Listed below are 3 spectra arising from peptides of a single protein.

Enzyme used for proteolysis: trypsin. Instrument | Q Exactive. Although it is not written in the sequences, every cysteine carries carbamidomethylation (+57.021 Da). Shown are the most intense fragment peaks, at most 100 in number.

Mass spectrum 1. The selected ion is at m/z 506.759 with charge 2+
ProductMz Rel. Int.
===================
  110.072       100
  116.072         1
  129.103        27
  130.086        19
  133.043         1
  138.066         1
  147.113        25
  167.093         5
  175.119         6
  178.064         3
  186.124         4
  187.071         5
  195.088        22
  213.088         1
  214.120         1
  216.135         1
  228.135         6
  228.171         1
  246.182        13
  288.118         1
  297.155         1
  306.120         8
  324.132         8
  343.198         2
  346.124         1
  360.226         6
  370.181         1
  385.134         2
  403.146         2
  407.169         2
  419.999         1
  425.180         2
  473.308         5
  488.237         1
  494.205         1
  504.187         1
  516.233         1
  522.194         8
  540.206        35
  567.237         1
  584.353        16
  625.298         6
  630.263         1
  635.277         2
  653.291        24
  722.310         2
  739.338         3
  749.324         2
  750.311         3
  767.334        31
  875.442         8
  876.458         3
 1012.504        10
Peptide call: HGETDLNVK
Assignment confidence: 99%
Annotated peaks: imm H = 110.07, b5 = 540.21, b7 = 767.33, y1-H2O = 129.10, y1 = 147.11, b6 = 653.29, b2 = 195.09, y1-NH3 = 130.09, y2 = 246.18, precursor = 1012.50, b3 = 324.13, y8 = 875.44, b3-H2O = 306.12, b5-H2O = 522.19, internal-LN = 228.14, a6 = 625.30, y3 = 360.23, internal-GE = 187.07, a2 = 167.09, y4 = 473.31, internal-NV-CO = 186.12, b7-NH3 = 750.31, a7 = 739.34, y3-NH3 = 343.20, internal-GETD = 403.15, b7-H2O = 749.32, b4-H2O = 407.17, b6-H2O = 635.28, b4 = 425.18, internal-ETD = 346.12, internal-NV = 214.12, internal-GET = 288.12, y2-H2O = 228.17

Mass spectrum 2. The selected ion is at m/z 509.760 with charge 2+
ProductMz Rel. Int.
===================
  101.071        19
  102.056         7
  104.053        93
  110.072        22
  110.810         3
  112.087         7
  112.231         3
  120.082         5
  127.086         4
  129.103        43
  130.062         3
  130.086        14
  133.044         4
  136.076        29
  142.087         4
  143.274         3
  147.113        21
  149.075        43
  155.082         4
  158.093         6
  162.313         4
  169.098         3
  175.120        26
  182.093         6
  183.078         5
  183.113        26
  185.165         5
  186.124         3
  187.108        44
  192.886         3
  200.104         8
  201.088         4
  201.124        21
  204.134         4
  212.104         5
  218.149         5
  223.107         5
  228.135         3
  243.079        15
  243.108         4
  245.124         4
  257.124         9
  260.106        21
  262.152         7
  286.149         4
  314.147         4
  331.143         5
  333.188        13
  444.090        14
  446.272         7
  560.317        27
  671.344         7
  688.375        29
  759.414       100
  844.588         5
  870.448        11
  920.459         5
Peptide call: MQAQNLASR
Assignment confidence: 99%
Annotated peaks: y7 = 759.41, imm M = 104.05, y6 = 688.38, y5 = 560.32, y1 = 175.12, b2 = 260.11, imm Q = 101.07, b2-NH3 = 243.08, y3 = 333.19, y8-NH3 = 870.45, internal-QA = 200.10, y2 = 262.15, y6-NH3 = 671.34, imm R-NH3 = 112.09, y4 = 446.27, y1-NH3 = 158.09, b3 = 331.14, internal-QN = 243.11, internal-AQN = 314.15, y2-NH3 = 245.12, internal-NL = 228.14

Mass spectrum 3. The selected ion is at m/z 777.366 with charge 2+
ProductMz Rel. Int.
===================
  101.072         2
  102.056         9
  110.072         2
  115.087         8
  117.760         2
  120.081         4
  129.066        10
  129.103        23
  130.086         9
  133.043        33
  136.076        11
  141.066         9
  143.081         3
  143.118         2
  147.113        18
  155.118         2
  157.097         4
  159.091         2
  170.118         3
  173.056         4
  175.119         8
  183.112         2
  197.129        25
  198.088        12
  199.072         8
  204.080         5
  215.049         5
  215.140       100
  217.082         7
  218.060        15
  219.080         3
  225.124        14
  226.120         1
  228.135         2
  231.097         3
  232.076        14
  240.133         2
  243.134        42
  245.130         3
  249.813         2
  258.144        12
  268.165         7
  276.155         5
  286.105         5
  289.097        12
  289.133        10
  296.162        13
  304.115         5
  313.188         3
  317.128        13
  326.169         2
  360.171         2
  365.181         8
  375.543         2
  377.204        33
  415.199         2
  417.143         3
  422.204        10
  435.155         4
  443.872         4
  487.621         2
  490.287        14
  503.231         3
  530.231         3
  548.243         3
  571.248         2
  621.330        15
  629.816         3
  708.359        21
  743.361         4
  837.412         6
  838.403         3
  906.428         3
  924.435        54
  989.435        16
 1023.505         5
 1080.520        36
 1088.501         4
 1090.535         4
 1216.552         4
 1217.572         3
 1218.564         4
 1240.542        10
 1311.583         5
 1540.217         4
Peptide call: ELACGVSESMLTEK
Assignment confidence: 99%
Annotated peaks: a2 = 215.14, y8 = 924.44, b2 = 243.13, y10 = 1080.52, y3 = 377.20, imm C(cam) = 133.04, y1-H2O = 129.10, y6 = 708.36, y1 = 147.11, internal-CG = 218.06, y5 = 621.33, internal-AC = 232.08, y4 = 490.29, b2-H2O = 225.12, b3-H2O = 296.16, internal-CGV = 317.13, y2-H2O = 258.14, internal-ACG = 289.10, y11 = 1240.54, a1 = 102.06, y1-NH3 = 130.09, internal-SE-H2O = 199.07, internal-SE = 217.08, y7 = 837.41, internal-SES = 304.12, y9 = 1023.51, internal-SES-H2O = 286.11, y2 = 276.16, y12 = 1311.58, internal-AC-CO = 204.08, internal-SESM = 435.16, internal-GV = 157.10, internal-SM = 219.08, y8-H2O = 906.43, internal-TE = 231.10, internal-ML = 245.13, y3-NH3 = 360.17

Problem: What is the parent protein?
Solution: Histidine phosphatase family protein (HMPREF9195_00407, A0AA87NUF1, Treponema medium).

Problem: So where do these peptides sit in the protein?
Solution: HGETDLNVK (8-16), ELACGVSESMLTEK (17-30), MQAQNLASR (33-41).

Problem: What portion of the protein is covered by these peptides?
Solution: Coverage: 32 of 181 residues, 18%.